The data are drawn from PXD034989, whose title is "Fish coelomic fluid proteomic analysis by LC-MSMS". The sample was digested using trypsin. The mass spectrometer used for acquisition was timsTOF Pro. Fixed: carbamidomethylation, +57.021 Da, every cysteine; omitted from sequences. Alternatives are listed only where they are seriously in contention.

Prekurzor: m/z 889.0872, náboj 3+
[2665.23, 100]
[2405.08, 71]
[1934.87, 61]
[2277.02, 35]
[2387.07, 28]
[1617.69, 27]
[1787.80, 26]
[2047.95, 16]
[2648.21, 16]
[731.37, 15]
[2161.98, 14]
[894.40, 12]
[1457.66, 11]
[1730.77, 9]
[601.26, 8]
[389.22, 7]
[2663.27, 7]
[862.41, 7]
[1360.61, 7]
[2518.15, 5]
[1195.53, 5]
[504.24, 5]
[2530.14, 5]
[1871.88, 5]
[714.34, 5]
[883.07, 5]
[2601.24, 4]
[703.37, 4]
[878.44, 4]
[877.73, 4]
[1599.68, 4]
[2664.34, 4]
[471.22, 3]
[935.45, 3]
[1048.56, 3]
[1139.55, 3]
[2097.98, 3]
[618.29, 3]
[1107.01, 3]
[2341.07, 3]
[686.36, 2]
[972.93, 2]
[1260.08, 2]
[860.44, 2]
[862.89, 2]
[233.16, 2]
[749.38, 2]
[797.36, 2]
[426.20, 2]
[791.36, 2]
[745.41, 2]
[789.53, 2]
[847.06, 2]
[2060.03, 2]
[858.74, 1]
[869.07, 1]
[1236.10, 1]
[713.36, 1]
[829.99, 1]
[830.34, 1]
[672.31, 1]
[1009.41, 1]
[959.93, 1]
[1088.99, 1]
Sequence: FIQDNIFGICPHM(+15.99)TDDNKDQLK
Estimated probability: 99%
Formula: C115H177N31O38S2 | Monoisotopic mass: 2664.2312 Da | Precursor mass error: +3.2 ppm | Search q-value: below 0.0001 | Order not fixed by the main ion series: H12-D15, N17-L21
Interpreted peaks: precursor = 2665.23 | y20 = 2405.08 | y16 = 1934.87 | y19 = 2277.02 | y20-H2O = 2387.07 | y13 = 1617.69 | y15 = 1787.80 | y17 = 2047.95 | b6 = 731.37 | y18 = 2161.98 | y15 2+ = 894.40 | y12 = 1457.66 | y14 = 1730.77 | b5-NH3 = 601.26 | b3 = 389.22 | y15-CH4SO 2+ = 862.41 | y11 = 1360.61 | y21 = 2518.15 | b4 = 504.24 | b6-NH3 = 714.34 | precursor-H2O 3+ = 883.07 | a6 = 703.37 | b7 = 878.44 | y13-H2O = 1599.68 | int. IQDN = 471.22 | b8 = 935.45 | y18-CH4SO = 2097.98 | b5 = 618.29 | y20-CH4SO = 2341.07 | b21 2+ = 1260.08 | y7 = 860.44 | a2 = 233.16 | y6 = 745.41 | b6-H2O = 713.36